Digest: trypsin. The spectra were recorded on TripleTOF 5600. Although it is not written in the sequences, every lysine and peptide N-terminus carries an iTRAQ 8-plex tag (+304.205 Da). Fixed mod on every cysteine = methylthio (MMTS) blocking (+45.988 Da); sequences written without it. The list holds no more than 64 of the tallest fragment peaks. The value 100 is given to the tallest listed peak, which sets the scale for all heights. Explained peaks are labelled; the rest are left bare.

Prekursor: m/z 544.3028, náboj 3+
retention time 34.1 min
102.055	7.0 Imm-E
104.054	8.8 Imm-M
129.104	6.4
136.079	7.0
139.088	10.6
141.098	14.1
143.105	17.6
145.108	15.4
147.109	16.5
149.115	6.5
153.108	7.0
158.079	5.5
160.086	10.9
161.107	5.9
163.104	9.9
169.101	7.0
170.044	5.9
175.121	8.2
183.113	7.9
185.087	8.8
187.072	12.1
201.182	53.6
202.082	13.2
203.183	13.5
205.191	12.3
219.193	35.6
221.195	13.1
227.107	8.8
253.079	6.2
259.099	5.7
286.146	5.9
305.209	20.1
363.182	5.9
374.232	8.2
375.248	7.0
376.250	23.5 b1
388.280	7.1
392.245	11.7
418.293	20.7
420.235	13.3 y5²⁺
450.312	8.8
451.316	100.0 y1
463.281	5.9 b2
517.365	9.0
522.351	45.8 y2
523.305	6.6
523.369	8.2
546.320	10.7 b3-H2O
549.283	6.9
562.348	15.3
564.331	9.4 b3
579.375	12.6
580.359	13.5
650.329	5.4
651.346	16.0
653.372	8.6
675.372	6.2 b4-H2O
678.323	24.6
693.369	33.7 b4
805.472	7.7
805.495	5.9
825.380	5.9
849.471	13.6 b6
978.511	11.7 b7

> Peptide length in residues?
Number of residues: 10.

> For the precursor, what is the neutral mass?
1629.887 Da, from (m/z − 1.00728) × 3.

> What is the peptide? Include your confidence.
ASTEVGEMAK (0.99)

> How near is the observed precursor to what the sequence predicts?
The error is +0.5 ppm relative to the theoretical m/z of 544.3025.

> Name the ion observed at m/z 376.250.
Peak at m/z 376.250, assigned b1: the first residue (A), charge 1+.

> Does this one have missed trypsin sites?
Missed sites: 0.

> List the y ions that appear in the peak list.
y1, y2 and y5.